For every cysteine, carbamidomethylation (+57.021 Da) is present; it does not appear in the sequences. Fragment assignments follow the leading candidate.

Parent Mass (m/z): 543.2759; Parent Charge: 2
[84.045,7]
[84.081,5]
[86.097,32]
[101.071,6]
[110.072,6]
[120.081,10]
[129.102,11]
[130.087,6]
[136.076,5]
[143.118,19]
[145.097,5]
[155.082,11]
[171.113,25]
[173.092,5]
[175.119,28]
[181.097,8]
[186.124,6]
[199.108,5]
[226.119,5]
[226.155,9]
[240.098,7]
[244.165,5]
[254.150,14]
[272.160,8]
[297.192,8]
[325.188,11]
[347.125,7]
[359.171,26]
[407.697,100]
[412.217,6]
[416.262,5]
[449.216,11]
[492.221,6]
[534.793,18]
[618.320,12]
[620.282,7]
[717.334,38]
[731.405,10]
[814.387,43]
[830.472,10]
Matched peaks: 84.045 [imm. Q-NH3]; 86.097 [imm. L/I]; 101.071 [imm. Q]; 143.118 [a2]; 171.113 [b2]; 175.119 [y1]; 181.097 [int TP-H2O]; 199.108 [int TP]; 226.119 [int PQ]; 244.165 [a3]; 254.150 [b3-H2O]; 272.160 [b3]; 359.171 [y6++]; 407.697 [y7++]; 449.216 [y8-H2O++]; 492.221 [y4]; 620.282 [y5]; 717.334 [y6]; 814.387 [y7]
Candidate: GLTPPQMADR - 99%
Theoretical neutral mass: 1084.5335 Da
Precursor mass error: +3.4 ppm
Intensity explained: 70%
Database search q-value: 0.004
Termini: one end was not made by the enzyme

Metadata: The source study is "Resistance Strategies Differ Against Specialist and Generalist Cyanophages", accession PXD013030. Sample details: organism: Synechococcus; treatment: cyanophage infection. Peptides were produced with trypsin as the protease. Fragmentation was carried out by HCD, with Q Exactive as the instrument.